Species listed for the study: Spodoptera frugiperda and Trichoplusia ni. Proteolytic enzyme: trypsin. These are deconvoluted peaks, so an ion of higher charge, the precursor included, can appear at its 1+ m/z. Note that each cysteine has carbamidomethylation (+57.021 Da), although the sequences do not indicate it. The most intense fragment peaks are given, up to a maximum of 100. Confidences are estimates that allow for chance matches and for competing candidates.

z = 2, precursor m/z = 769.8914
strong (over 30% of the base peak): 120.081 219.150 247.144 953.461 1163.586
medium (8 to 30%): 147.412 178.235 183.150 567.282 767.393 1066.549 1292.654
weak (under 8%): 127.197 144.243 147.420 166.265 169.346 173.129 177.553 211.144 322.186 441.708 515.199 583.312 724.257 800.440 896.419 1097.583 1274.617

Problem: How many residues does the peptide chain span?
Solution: 13 residues.

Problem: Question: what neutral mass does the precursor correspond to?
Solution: M = (m/z − 1.00728) × 2 = 1537.768 Da.

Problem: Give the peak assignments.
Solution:
1163.586 → y10
219.150 → a2
953.461 → y8
247.144 → b2
120.081 → imm F
767.393 → y6
1066.549 → y9
183.150 → internal PL-CO
567.282 → y4
1292.654 → y11
1274.617 → y11-H2O
896.419 → y7
211.144 → internal PL

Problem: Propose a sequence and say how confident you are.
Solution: FVEPLGESLEQYK
Reliability: secure

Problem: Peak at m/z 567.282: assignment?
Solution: What appears at m/z 567.282 is y4, namely the last 4 residues (EQYK), charge 1+.

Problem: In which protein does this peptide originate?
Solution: DNA polymerase epsilon subunit 3 (LOC113505129, A0A7E5WTI6, Trichoplusia ni), residues 81 to 93.